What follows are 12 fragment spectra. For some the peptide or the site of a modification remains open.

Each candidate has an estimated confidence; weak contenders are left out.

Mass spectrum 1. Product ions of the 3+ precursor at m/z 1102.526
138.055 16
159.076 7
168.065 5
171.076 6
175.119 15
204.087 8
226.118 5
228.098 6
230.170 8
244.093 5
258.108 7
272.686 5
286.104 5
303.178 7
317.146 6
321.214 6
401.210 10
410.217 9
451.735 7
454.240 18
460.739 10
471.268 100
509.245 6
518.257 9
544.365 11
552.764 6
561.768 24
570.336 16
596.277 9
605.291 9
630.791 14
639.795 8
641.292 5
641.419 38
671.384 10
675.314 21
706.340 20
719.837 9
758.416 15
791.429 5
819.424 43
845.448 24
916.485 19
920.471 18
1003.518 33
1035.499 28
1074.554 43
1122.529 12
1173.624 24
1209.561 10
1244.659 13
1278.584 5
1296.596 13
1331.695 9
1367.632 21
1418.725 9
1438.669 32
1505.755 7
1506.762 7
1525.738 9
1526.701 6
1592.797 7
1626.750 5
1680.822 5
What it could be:
  [+229.1629]-AGC[+57.0215]STITDSSSAASTSSSSSAVASASSTVPAGAR: near certain, 99%
From protein: E3 ubiquitin-protein ligase TRIP12 (Trip12, F1LP64)
Taxon: Rattus norvegicus
Assignments:
138.055 16 unknown
159.076 7 SA internal
168.065 5 unknown
171.076 6 unknown
175.119 15 y1
204.087 8 unknown
226.118 5 PAG internal
228.098 6 unknown
230.170 8 whole tag
244.093 5 unknown
258.108 7 unknown
272.686 5 unknown
286.104 5 unknown
303.178 7 y3
317.146 6 SSAA internal
321.214 6 unknown
401.210 10 unknown
410.217 9 unknown
451.735 7 unknown
454.240 18 y5-NH3
460.739 10 unknown
471.268 100 y5
509.245 6 unknown
518.257 9 b3
544.365 11 unknown
552.764 6 unknown
561.768 24 unknown
570.336 16 y6
596.277 9 unknown
605.291 9 b4
630.791 14 unknown
639.795 8 unknown
641.292 5 unknown
641.419 38 unknown
671.384 10 y7
675.314 21 unknown
706.340 20 b5
719.837 9 unknown
758.416 15 y8
791.429 5 a6
819.424 43 b6
845.448 24 y9
916.485 19 y10
920.471 18 b7
1003.518 33 y11
1035.499 28 b8
1074.554 43 y12
1122.529 12 b9
1173.624 24 y13
1209.561 10 b10
1244.659 13 y14
1278.584 5 b11-H2O
1296.596 13 b11
1331.695 9 y15
1367.632 21 b12
1418.725 9 y16
1438.669 32 b13
1505.755 7 y17
1506.762 7 y17 iso1
1525.738 9 unknown
1526.701 6 unknown
1592.797 7 y18
1626.750 5 b15
1680.822 5 unknown

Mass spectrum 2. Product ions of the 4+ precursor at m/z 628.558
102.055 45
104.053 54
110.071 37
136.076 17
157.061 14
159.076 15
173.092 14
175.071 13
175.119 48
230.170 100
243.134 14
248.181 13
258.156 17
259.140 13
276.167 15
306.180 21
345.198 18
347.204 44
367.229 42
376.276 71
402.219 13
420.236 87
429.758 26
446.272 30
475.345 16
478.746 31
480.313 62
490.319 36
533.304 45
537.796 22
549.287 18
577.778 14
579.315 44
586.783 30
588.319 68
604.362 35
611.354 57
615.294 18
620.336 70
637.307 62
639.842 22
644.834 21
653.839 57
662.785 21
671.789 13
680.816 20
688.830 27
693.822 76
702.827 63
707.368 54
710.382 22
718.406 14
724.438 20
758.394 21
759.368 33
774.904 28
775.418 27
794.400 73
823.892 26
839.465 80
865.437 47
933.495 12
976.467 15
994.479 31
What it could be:
  [+229.1629]-S[+79.9663]K[+229.1629]SDSETMIEASSSSVATR: likely, 75%
  [+229.1629]-SK[+229.1629]S[+79.9663]DSETMIEASSSSVATR: long shot, 25%
From protein: DNA (cytosine-5)-methyltransferase 1 (Dnmt1, Q9Z330)
Taxon: Rattus norvegicus
Assignments for the leading candidate:
102.055 45 imm E
104.053 54 imm M
110.071 37 unknown
136.076 17 unknown
157.061 14 SS-H2O internal
159.076 15 AS internal
173.092 14 AT internal
175.071 13 SS internal
175.119 48 y1
230.170 100 whole tag
243.134 14 IE internal
248.181 13 unknown
258.156 17 y2-H2O
259.140 13 y2-NH3
276.167 15 y2
306.180 21 unknown
345.198 18 unknown
347.204 44 y3
367.229 42 unknown
376.276 71 unknown
402.219 13 unknown
420.236 87 unknown
429.758 26 b4-H3PO4 2+
446.272 30 y4
475.345 16 unknown
478.746 31 b4 2+
480.313 62 unknown
490.319 36 unknown
533.304 45 y5
537.796 22 b6-H3PO4 2+
549.287 18 unknown
577.778 14 b6-H2O 2+
579.315 44 unknown
586.783 30 b6 2+
588.319 68 b7-H3PO4 2+
604.362 35 unknown
611.354 57 unknown
615.294 18 unknown
620.336 70 y6
637.307 62 b7 2+
639.842 22 unknown
644.834 21 unknown
653.839 57 b8-H3PO4 2+
662.785 21 unknown
671.789 13 unknown
680.816 20 unknown
688.830 27 unknown
693.822 76 b8-H2O 2+
702.827 63 b8 2+
707.368 54 y7
710.382 22 b9-H3PO4 2+
718.406 14 unknown
724.438 20 unknown
758.394 21 unknown
759.368 33 b9 2+
774.904 28 b10-H3PO4 2+
775.418 27 unknown
794.400 73 y8
823.892 26 b10 2+
839.465 80 unknown
865.437 47 y9
933.495 12 unknown
976.467 15 y10-H2O
994.479 31 y10

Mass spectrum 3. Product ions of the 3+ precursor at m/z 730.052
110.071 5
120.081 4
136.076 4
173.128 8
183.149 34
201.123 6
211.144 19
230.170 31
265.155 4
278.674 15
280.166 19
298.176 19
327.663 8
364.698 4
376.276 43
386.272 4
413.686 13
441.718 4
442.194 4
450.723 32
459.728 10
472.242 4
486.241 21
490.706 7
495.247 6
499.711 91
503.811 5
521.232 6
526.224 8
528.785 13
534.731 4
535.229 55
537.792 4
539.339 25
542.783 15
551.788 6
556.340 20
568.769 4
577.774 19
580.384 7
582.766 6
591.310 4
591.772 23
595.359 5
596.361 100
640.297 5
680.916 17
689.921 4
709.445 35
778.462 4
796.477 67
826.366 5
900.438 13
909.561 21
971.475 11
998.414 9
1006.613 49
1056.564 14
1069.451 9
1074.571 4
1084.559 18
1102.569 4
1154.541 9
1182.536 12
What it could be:
  [+229.1629]-RS[+79.9663]TGDGDALPLSLGYK[+229.1629]: toss-up, 60%
  [+229.1629]-RST[+79.9663]GDGDALPLSLGYK[+229.1629]: toss-up, 40%
Assignments for the leading candidate:
110.071 5 unknown
120.081 4 unknown
136.076 4 imm Y
173.128 8 LS-CO internal
183.149 34 LP-CO internal
201.123 6 LS internal
211.144 19 LP internal
230.170 31 whole tag
265.155 4 unknown
278.674 15 b3-H3PO4 2+
280.166 19 PLS-H2O internal
298.176 19 PLS internal
327.663 8 b3 2+
364.698 4 b5-H3PO4 2+
376.276 43 y1
386.272 4 b1
413.686 13 b5 2+
441.718 4 unknown
442.194 4 b6 2+
450.723 32 b7-H3PO4 2+
459.728 10 unknown
472.242 4 unknown
486.241 21 b8-H3PO4 2+
490.706 7 b7-H2O 2+
495.247 6 unknown
499.711 91 b7 2+
503.811 5 y7 2+
521.232 6 unknown
526.224 8 b8-H2O 2+
528.785 13 unknown
534.731 4 unknown
535.229 55 b8 2+
537.792 4 unknown
539.339 25 y2
542.783 15 b9-H3PO4 2+
551.788 6 unknown
556.340 20 b3-H3PO4
568.769 4 unknown
577.774 19 unknown
580.384 7 unknown
582.766 6 b9-H2O 2+
591.310 4 b10-H3PO4 2+
591.772 23 b9 2+
595.359 5 unknown
596.361 100 y3
640.297 5 b10 2+
680.916 17 unknown
689.921 4 unknown
709.445 35 y4
778.462 4 y5-H2O
796.477 67 y5
826.366 5 b5
900.438 13 b7-H3PO4
909.561 21 y6
971.475 11 b8-H3PO4
998.414 9 b7
1006.613 49 y7
1056.564 14 unknown
1069.451 9 b8
1074.571 4 unknown
1084.559 18 b9-H3PO4
1102.569 4 unknown
1154.541 9 a9
1182.536 12 b9

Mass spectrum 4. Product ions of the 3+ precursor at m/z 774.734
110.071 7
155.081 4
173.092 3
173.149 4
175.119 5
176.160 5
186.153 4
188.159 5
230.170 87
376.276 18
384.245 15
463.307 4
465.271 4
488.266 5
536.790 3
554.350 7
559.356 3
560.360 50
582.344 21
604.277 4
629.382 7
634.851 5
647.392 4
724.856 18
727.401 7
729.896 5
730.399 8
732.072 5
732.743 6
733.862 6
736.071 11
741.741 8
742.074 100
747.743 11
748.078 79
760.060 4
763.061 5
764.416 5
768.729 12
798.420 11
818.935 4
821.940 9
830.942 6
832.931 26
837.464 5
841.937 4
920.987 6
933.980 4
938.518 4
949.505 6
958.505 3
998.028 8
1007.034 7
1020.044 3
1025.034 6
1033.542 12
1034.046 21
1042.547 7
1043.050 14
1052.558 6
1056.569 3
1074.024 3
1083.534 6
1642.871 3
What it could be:
  [+229.1629]-PGPTPSATNVGSSGRS[+79.9663]PSK[+229.1629]: very likely, 90%
  [+229.1629]-PGPTPSATNVGSS[+79.9663]GRSPSK[+229.1629]: long shot, 10%
From protein: Protein transport protein Sec61 subunit beta (Sec61b, F7F271)
Taxon: Rattus norvegicus
Assignments for the leading candidate:
110.071 7 unknown
155.081 4 GP internal
173.092 3 AT internal
173.149 4 unknown
175.119 5 unknown
176.160 5 unknown
186.153 4 unknown
188.159 5 unknown
230.170 87 whole tag
376.276 18 y1
384.245 15 b2
463.307 4 y2
465.271 4 y7-H3PO4 2+
488.266 5 unknown
536.790 3 unknown
554.350 7 a4
559.356 3 unknown
560.360 50 y3
582.344 21 b4
604.277 4 unknown
629.382 7 y4-H3PO4
634.851 5 unknown
647.392 4 unknown
724.856 18 unknown
727.401 7 unknown
729.896 5 y13-H3PO4 2+
730.399 8 y13-H3PO4 2+ iso1
732.072 5 unknown
732.743 6 unknown
733.862 6 unknown
736.071 11 unknown
741.741 8 unknown
742.074 100 precursor-H3PO4 3+
747.743 11 unknown
748.078 79 unknown
760.060 4 unknown
763.061 5 unknown
764.416 5 unknown
768.729 12 precursor-H2O 3+
798.420 11 b15 2+
818.935 4 unknown
821.940 9 y15-H3PO4 2+
830.942 6 unknown
832.931 26 b16-H3PO4 2+
837.464 5 b7
841.937 4 unknown
920.987 6 y17-H3PO4 2+
933.980 4 unknown
938.518 4 b8
949.505 6 y18-H3PO4 2+
958.505 3 unknown
998.028 8 unknown
1007.034 7 unknown
1020.044 3 unknown
1025.034 6 unknown
1033.542 12 unknown
1034.046 21 unknown
1042.547 7 unknown
1043.050 14 unknown
1052.558 6 b9
1056.569 3 unknown
1074.024 3 unknown
1083.534 6 unknown
1642.871 3 y15-H3PO4

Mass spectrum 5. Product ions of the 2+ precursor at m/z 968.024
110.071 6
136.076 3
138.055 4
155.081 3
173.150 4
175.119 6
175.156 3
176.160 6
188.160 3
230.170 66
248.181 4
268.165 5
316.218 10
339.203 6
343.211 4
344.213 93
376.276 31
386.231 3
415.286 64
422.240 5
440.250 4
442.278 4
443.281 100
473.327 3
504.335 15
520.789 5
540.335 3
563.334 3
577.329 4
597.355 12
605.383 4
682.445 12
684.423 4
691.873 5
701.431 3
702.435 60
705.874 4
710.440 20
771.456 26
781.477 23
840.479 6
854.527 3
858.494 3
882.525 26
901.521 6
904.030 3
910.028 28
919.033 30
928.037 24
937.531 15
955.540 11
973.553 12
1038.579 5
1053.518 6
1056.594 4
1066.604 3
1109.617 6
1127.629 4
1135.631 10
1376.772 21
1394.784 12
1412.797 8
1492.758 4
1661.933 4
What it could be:
  [+229.1629]-NVPGLATPSS[+79.9663]PTQK[+229.1629]: near certain, 99%
From protein: Protein phosphatase 6, regulatory subunit 2 (Ppp6r2, A0A0G2JV49)
Taxon: Rattus norvegicus
Assignments:
110.071 6 unknown
136.076 3 unknown
138.055 4 unknown
155.081 3 PG internal
173.150 4 unknown
175.119 6 unknown
175.156 3 unknown
176.160 6 unknown
188.160 3 unknown
230.170 66 whole tag
248.181 4 unknown
268.165 5 PGL internal
316.218 10 a1
339.203 6 PGLA internal
343.211 4 unknown
344.213 93 b1
376.276 31 y1
386.231 3 unknown
415.286 64 a2
422.240 5 unknown
440.250 4 PGLAT internal
442.278 4 unknown
443.281 100 b2
473.327 3 unknown
504.335 15 y2
520.789 5 unknown
540.335 3 b3
563.334 3 unknown
577.329 4 unknown
597.355 12 b4
605.383 4 y3
682.445 12 a5
684.423 4 y4-H2O
691.873 5 unknown
701.431 3 unknown
702.435 60 y4
705.874 4 unknown
710.440 20 b5
771.456 26 y5-H3PO4
781.477 23 b6
840.479 6 unknown
854.527 3 a7
858.494 3 y6-H3PO4
882.525 26 b7
901.521 6 unknown
904.030 3 unknown
910.028 28 unknown
919.033 30 precursor-H3PO4 2+
928.037 24 unknown
937.531 15 unknown
955.540 11 y7-H3PO4
973.553 12 unknown
1038.579 5 unknown
1053.518 6 y7
1056.594 4 y8-H3PO4
1066.604 3 b9
1109.617 6 unknown
1127.629 4 y9-H3PO4
1135.631 10 b10-H3PO4
1376.772 21 unknown
1394.784 12 y12-H3PO4
1412.797 8 unknown
1492.758 4 y12
1661.933 4 unknown

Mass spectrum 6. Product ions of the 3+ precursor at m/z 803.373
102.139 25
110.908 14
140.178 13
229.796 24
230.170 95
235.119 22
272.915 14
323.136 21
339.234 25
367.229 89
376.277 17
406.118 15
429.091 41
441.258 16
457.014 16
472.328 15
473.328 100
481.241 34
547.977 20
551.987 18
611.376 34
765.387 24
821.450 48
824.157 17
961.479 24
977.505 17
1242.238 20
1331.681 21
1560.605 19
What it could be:
  [+229.1629]-HPASAQSS[+79.9663]PSSTPHSS[+79.9663]PK[+229.1629]: toss-up, 40%
  [+229.1629]-HPASAQSS[+79.9663]PSSTPHS[+79.9663]SPK[+229.1629]: long shot, 10%
  [+229.1629]-HPASAQSSPSST[+79.9663]PHSS[+79.9663]PK[+229.1629]: long shot, 10%
  [+229.1629]-HPASAQSSPS[+79.9663]STPHSS[+79.9663]PK[+229.1629]: long shot, 5%
Assignments for the leading candidate:
102.139 25 unknown
110.908 14 unknown
140.178 13 unknown
229.796 24 unknown
230.170 95 whole tag
235.119 22 PH internal
272.915 14 unknown
323.136 21 unknown
339.234 25 a1
367.229 89 b1
376.277 17 y1
406.118 15 unknown
429.091 41 unknown
441.258 16 unknown
457.014 16 unknown
472.328 15 unknown
473.328 100 y2
481.241 34 y6 2+
547.977 20 unknown
551.987 18 unknown
611.376 34 unknown
765.387 24 unknown
821.450 48 b6
824.157 17 unknown
961.479 24 y6
977.505 17 b8-H3PO4
1242.238 20 unknown
1331.681 21 unknown
1560.605 19 unknown

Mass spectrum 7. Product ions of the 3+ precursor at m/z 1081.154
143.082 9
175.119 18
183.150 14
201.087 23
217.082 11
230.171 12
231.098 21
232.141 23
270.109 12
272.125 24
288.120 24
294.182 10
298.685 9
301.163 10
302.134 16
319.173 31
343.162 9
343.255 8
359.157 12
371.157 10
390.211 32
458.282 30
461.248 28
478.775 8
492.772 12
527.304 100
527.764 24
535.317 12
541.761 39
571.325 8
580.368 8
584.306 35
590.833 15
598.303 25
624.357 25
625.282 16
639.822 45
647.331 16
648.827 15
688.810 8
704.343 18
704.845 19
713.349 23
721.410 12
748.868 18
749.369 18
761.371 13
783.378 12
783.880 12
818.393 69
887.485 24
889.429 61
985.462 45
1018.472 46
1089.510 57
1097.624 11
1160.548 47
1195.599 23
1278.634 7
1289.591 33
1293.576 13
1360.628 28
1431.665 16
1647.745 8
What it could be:
  [+229.1629]-LDS[+79.9663]PPPS[+79.9663]PITEASEAAEAAEAGNWAASGR: near certain, 99%
From protein: Tankyrase 1 binding protein 1 (Tnks1bp1, D3ZF26)
Taxon: Rattus norvegicus
Assignments:
143.082 9 AA internal
175.119 18 y1
183.150 14 unknown
201.087 23 EA internal
217.082 11 SE internal
230.171 12 whole tag
231.098 21 TE internal
232.141 23 y2
270.109 12 EAS-H2O internal
272.125 24 EAA internal
288.120 24 EAS internal
294.182 10 unknown
298.685 9 unknown
301.163 10 y3-H2O
302.134 16 TEA internal
319.173 31 y3
343.162 9 AAEA internal
343.255 8 b1
359.157 12 ASEA internal
371.157 10 unknown
390.211 32 y4
458.282 30 b2
461.248 28 y5
478.775 8 unknown
492.772 12 unknown
527.304 100 b3-H3PO4
527.764 24 unknown
535.317 12 unknown
541.761 39 unknown
571.325 8 unknown
580.368 8 unknown
584.306 35 unknown
590.833 15 unknown
598.303 25 unknown
624.357 25 b4-H3PO4
625.282 16 b3
639.822 45 unknown
647.331 16 y6
648.827 15 unknown
688.810 8 unknown
704.343 18 unknown
704.845 19 unknown
713.349 23 unknown
721.410 12 b5-H3PO4
748.868 18 unknown
749.369 18 unknown
761.371 13 y7
783.378 12 unknown
783.880 12 unknown
818.393 69 y8
887.485 24 unknown
889.429 61 y9
985.462 45 b7-H3PO4
1018.472 46 y10
1089.510 57 y11
1097.624 11 unknown
1160.548 47 y12
1195.599 23 b9-H3PO4
1278.634 7 unknown
1289.591 33 y13
1293.576 13 b9
1360.628 28 y14
1431.665 16 y15
1647.745 8 y17

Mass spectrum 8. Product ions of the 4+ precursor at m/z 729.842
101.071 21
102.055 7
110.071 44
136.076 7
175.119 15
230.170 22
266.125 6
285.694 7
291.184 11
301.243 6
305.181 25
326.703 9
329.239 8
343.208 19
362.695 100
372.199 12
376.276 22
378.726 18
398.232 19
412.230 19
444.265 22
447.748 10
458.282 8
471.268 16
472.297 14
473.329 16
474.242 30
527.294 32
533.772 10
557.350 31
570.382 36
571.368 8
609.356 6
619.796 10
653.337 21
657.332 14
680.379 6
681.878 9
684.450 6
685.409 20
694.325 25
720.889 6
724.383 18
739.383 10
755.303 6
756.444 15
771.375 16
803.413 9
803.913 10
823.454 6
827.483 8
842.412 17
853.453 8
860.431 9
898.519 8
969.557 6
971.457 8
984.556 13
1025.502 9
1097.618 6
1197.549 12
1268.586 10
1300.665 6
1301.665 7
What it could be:
  [+229.1629]-DVLQAAAAQHQDQNQEANGEVQS[+79.9663]R: near certain, 98%
From protein: Golgin A3 (Golga3, D3ZLD5)
Taxon: Rattus norvegicus
Assignments:
101.071 21 imm Q
102.055 7 imm E
110.071 44 imm H
136.076 7 unknown
175.119 15 y1
230.170 22 whole tag
266.125 6 unknown
285.694 7 unknown
291.184 11 unknown
301.243 6 unknown
305.181 25 unknown
326.703 9 unknown
329.239 8 unknown
343.208 19 unknown
362.695 100 unknown
372.199 12 y3-H3PO4
376.276 22 unknown
378.726 18 unknown
398.232 19 unknown
412.230 19 unknown
444.265 22 b2
447.748 10 unknown
458.282 8 unknown
471.268 16 y4-H3PO4
472.297 14 unknown
473.329 16 unknown
474.242 30 unknown
527.294 32 unknown
533.772 10 unknown
557.350 31 b3
570.382 36 unknown
571.368 8 unknown
609.356 6 unknown
619.796 10 unknown
653.337 21 unknown
657.332 14 y6-H3PO4
680.379 6 unknown
681.878 9 unknown
684.450 6 unknown
685.409 20 b4
694.325 25 unknown
720.889 6 unknown
724.383 18 unknown
739.383 10 b12 2+
755.303 6 y6
756.444 15 b5
771.375 16 y7-H3PO4
803.413 9 b13 2+
803.913 10 b13 2+ iso1
823.454 6 unknown
827.483 8 b6
842.412 17 y8-H3PO4
853.453 8 unknown
860.431 9 b14 2+
898.519 8 b7
969.557 6 b8
971.457 8 y9-H3PO4
984.556 13 unknown
1025.502 9 unknown
1097.618 6 b9
1197.549 12 unknown
1268.586 10 unknown
1300.665 6 unknown
1301.665 7 unknown

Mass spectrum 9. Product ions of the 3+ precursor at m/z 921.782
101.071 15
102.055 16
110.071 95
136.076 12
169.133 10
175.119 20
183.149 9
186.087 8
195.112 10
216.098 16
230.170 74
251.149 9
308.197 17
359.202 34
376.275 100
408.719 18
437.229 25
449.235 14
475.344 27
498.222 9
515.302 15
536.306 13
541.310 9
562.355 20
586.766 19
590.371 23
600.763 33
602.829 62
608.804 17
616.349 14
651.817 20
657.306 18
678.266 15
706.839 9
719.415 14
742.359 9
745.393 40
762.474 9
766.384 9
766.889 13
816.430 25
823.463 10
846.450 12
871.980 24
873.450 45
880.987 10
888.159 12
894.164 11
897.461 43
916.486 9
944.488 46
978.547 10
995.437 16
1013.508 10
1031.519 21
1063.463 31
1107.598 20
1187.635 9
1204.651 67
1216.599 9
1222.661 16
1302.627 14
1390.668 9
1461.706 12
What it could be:
  [+229.1629]-EGVTEAGASQGSSAPPLPC[+57.0215]VLS[+79.9663]PSR: near certain, 98%
From protein: Arfaptin-1 (Arfip1, Q9JHU5)
Taxon: Rattus norvegicus
Assignments:
101.071 15 imm Q
102.055 16 imm E
110.071 95 unknown
136.076 12 unknown
169.133 10 unknown
175.119 20 y1
183.149 9 unknown
186.087 8 QG internal
195.112 10 PP internal
216.098 16 SQ internal
230.170 74 whole tag
251.149 9 unknown
308.197 17 PPL internal
359.202 34 y3
376.275 100 unknown
408.719 18 unknown
437.229 25 unknown
449.235 14 y8-H3PO4 2+
475.344 27 unknown
498.222 9 y8 2+
515.302 15 b3
536.306 13 unknown
541.310 9 y5-H3PO4
562.355 20 unknown
586.766 19 unknown
590.371 23 unknown
600.763 33 unknown
602.829 62 y11-H3PO4 2+
608.804 17 unknown
616.349 14 b4
651.817 20 y11 2+
657.306 18 unknown
678.266 15 unknown
706.839 9 unknown
719.415 14 unknown
742.359 9 unknown
745.393 40 b5
762.474 9 unknown
766.384 9 unknown
766.889 13 unknown
816.430 25 b6
823.463 10 unknown
846.450 12 unknown
871.980 24 unknown
873.450 45 b7
880.987 10 unknown
888.159 12 unknown
894.164 11 unknown
897.461 43 y8-H3PO4
916.486 9 unknown
944.488 46 b8
978.547 10 unknown
995.437 16 y8
1013.508 10 b9-H2O
1031.519 21 b9
1063.463 31 unknown
1107.598 20 y10-H3PO4
1187.635 9 unknown
1204.651 67 y11-H3PO4
1216.599 9 b11
1222.661 16 unknown
1302.627 14 y11
1390.668 9 b13
1461.706 12 b14

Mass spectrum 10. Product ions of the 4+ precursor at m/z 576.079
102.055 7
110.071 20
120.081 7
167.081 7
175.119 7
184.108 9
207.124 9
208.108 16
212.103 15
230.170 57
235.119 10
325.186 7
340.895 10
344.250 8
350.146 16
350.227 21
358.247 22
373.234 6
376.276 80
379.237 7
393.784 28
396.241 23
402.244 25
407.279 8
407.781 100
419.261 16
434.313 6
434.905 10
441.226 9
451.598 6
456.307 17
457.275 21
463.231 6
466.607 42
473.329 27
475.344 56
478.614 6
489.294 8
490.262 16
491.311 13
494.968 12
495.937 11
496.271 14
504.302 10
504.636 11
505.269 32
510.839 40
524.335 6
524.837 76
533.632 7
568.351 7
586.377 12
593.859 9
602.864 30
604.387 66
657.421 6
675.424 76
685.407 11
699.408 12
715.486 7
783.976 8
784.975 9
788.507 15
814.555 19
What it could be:
  [+229.1629]-K[+229.1629]GAVPHSS[+79.9663]PNLAEVK[+229.1629]: very likely, 95%
From protein: Protein deacetylase HDAC6 (Hdac6, A0A8I6GM68)
Taxon: Rattus norvegicus
Assignments:
102.055 7 imm E
110.071 20 imm H
120.081 7 unknown
167.081 7 unknown
175.119 7 unknown
184.108 9 PN-CO internal
207.124 9 PH-CO internal
208.108 16 unknown
212.103 15 PN internal
230.170 57 whole tag
235.119 10 PH internal
325.186 7 PNL internal
340.895 10 unknown
344.250 8 unknown
350.146 16 unknown
350.227 21 b6 3+
358.247 22 b3 2+
373.234 6 unknown
376.276 80 y1
379.237 7 b7 3+
393.784 28 unknown
396.241 23 unknown
402.244 25 unknown
407.279 8 unknown
407.781 100 b4 2+
419.261 16 unknown
434.313 6 unknown
434.905 10 b8 3+
441.226 9 unknown
451.598 6 unknown
456.307 17 b5 2+
457.275 21 unknown
463.231 6 unknown
466.607 42 unknown
473.329 27 unknown
475.344 56 y2
478.614 6 unknown
489.294 8 unknown
490.262 16 unknown
491.311 13 unknown
494.968 12 unknown
495.937 11 unknown
496.271 14 unknown
504.302 10 unknown
504.636 11 unknown
505.269 32 b10 3+
510.839 40 unknown
524.335 6 unknown
524.837 76 b6 2+
533.632 7 unknown
568.351 7 b7 2+
586.377 12 y3-H2O
593.859 9 unknown
602.864 30 b8-H3PO4 2+
604.387 66 y3
657.421 6 unknown
675.424 76 y4
685.407 11 unknown
699.408 12 unknown
715.486 7 b3
783.976 8 unknown
784.975 9 unknown
788.507 15 y5
814.555 19 b4

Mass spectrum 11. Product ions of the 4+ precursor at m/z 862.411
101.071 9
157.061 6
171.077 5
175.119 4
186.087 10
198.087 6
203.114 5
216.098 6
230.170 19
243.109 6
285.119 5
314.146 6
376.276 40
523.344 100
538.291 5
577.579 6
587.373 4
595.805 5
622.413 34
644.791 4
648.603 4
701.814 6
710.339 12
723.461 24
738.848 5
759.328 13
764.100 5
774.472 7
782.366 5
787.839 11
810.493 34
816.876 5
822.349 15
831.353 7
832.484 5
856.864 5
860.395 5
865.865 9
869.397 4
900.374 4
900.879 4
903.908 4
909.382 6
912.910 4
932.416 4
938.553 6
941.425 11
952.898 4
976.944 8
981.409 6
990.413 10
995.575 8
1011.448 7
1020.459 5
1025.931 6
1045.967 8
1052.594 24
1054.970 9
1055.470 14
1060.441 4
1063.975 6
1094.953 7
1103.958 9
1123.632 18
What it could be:
  [+229.1629]-LTRYS[+79.9663]QDDNDGSSSSGASSVAGGQSTVFK[+229.1629]: likely, 75%
  [+229.1629]-LT[+79.9663]RYSQDDNDGSSSSGASSVAGGQSTVFK[+229.1629]: long shot, 20%
Assignments for the leading candidate:
101.071 9 imm Q
157.061 6 unknown
171.077 5 unknown
175.119 4 unknown
186.087 10 GQ internal
198.087 6 QS-H2O internal
203.114 5 unknown
216.098 6 QS internal
230.170 19 whole tag
243.109 6 GGQ internal
285.119 5 unknown
314.146 6 AGGQ internal
376.276 40 y1
523.344 100 y2
538.291 5 b7-H3PO4 2+
577.579 6 unknown
587.373 4 unknown
595.805 5 b8-H3PO4 2+
622.413 34 y3
644.791 4 b8 2+
648.603 4 unknown
701.814 6 b9 2+
710.339 12 b10-H3PO4 2+
723.461 24 y4
738.848 5 b11-H3PO4 2+
759.328 13 b10 2+
764.100 5 unknown
774.472 7 unknown
782.366 5 b12-H3PO4 2+
787.839 11 b11 2+
810.493 34 y5
816.876 5 unknown
822.349 15 b12-H2O 2+
831.353 7 b12 2+
832.484 5 b5-H3PO4
856.864 5 unknown
860.395 5 unknown
865.865 9 b13-H2O 2+
869.397 4 b14-H3PO4 2+
900.374 4 unknown
900.879 4 unknown
903.908 4 unknown
909.382 6 b14-H2O 2+
912.910 4 b15-H3PO4 2+
932.416 4 unknown
938.553 6 y6
941.425 11 b16-H3PO4 2+
952.898 4 b15-H2O 2+
976.944 8 b17-H3PO4 2+
981.409 6 b16-H2O 2+
990.413 10 b16 2+
995.575 8 y7
1011.448 7 unknown
1020.459 5 b18-H3PO4 2+
1025.931 6 b17 2+
1045.967 8 unknown
1052.594 24 y8
1054.970 9 unknown
1055.470 14 unknown
1060.441 4 b18-H2O 2+
1063.975 6 b19-H3PO4 2+
1094.953 7 unknown
1103.958 9 b19-H2O 2+
1123.632 18 y9

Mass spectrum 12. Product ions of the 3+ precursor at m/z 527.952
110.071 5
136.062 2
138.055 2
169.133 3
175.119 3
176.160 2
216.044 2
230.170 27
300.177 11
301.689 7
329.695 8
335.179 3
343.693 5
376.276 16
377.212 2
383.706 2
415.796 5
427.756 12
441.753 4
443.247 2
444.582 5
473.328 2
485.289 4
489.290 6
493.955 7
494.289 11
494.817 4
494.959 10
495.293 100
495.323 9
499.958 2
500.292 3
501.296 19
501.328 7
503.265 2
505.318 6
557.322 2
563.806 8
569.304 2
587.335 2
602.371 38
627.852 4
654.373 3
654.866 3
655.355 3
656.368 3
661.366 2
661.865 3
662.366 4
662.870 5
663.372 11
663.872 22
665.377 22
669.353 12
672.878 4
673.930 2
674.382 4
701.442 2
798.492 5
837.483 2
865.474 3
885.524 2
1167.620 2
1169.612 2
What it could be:
  [+229.1629]-S[+79.9663]GSRSPVPEK[+229.1629]: likely, 75%
  [+229.1629]-SGS[+79.9663]RSPVPEK[+229.1629]: long shot, 20%
Assignments for the leading candidate:
110.071 5 unknown
136.062 2 unknown
138.055 2 unknown
169.133 3 unknown
175.119 3 unknown
176.160 2 unknown
216.044 2 unknown
230.170 27 whole tag
300.177 11 b4-H3PO4 2+
301.689 7 y3 2+
329.695 8 unknown
335.179 3 unknown
343.693 5 b5-H3PO4 2+
376.276 16 y1
377.212 2 unknown
383.706 2 unknown
415.796 5 unknown
427.756 12 unknown
441.753 4 b7-H3PO4 2+
443.247 2 b3-H3PO4
444.582 5 unknown
473.328 2 unknown
485.289 4 unknown
489.290 6 unknown
493.955 7 unknown
494.289 11 unknown
494.817 4 unknown
494.959 10 unknown
495.293 100 precursor-H3PO4 3+
495.323 9 unknown
499.958 2 unknown
500.292 3 unknown
501.296 19 unknown
501.328 7 unknown
503.265 2 unknown
505.318 6 y2
557.322 2 unknown
563.806 8 unknown
569.304 2 unknown
587.335 2 unknown
602.371 38 y3
627.852 4 unknown
654.373 3 unknown
654.866 3 unknown
655.355 3 unknown
656.368 3 unknown
661.366 2 unknown
661.865 3 unknown
662.366 4 unknown
662.870 5 unknown
663.372 11 unknown
663.872 22 unknown
665.377 22 unknown
669.353 12 unknown
672.878 4 unknown
673.930 2 unknown
674.382 4 unknown
701.442 2 y4
798.492 5 y5
837.483 2 unknown
865.474 3 unknown
885.524 2 y6
1167.620 2 unknown
1169.612 2 unknown

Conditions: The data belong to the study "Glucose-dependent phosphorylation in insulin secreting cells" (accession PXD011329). The specimen is from Rattus norvegicus. The study asks how glucose stimulation changes protein phosphorylation and kinase activity over time in insulin-secreting rat beta-cells. INS-1E cells were exposed to high glucose (16.7 mM) or kept at low glucose (2.5 mM) for 5, 30 and 60 min. Samples were TMT10plex-multiplexed, so each run holds several conditions, and both phospho-enriched and non-enriched fractions were analysed. The peptides come from proteins digested with trypsin. Which instrument? LTQ Orbitrap Elite.